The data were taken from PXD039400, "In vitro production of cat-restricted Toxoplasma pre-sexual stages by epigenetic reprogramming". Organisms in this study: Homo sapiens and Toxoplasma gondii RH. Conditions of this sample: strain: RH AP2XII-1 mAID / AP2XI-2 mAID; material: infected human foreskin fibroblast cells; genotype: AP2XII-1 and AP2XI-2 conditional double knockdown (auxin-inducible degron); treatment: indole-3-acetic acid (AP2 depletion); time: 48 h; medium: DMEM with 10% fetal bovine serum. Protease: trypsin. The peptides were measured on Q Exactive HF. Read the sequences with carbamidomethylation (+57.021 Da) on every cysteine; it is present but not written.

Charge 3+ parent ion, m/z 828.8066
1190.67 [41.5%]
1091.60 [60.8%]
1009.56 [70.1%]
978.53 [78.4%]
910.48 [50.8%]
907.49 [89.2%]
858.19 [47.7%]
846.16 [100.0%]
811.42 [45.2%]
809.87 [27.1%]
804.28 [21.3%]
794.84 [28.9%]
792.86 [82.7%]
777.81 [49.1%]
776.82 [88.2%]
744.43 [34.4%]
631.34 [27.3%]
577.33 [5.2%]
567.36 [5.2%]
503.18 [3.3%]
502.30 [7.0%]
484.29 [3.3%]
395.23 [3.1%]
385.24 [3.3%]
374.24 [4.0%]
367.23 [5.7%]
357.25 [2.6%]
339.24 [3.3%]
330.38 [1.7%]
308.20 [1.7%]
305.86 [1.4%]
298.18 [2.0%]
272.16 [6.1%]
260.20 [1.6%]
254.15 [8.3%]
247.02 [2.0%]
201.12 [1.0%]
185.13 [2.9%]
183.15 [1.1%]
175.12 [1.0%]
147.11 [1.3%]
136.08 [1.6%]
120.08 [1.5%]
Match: LASLPPLSTVTDVVLAYIEQNLK
Certainty: confident, 99%
Chemical formula: C114H190N26O35
Explained intensity: 37%
Backbone bonds with an ion: 13 of 22
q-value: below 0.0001
Species: Toxoplasma gondii
Precursor neutral mass: 2483.398 Da
Order taken from the database: L1-A2, P5-V13
Peaks accounted for: {"y1": 147.11, "y2": 260.20, "y3": 374.24, "y4": 502.30, "y5": 631.34, "y6": 744.43, "y7": 907.49, "y8": 978.53, "y9": 1091.60, "y10": 1190.67, "b2": 185.13, "b3": 272.16, "b4": 385.24, "y4-H2O": 484.29, "b3-H2O": 254.15, "b4-H2O": 367.23, "a4": 357.25, "internal LPP": 308.20, "immonium Y": 136.08}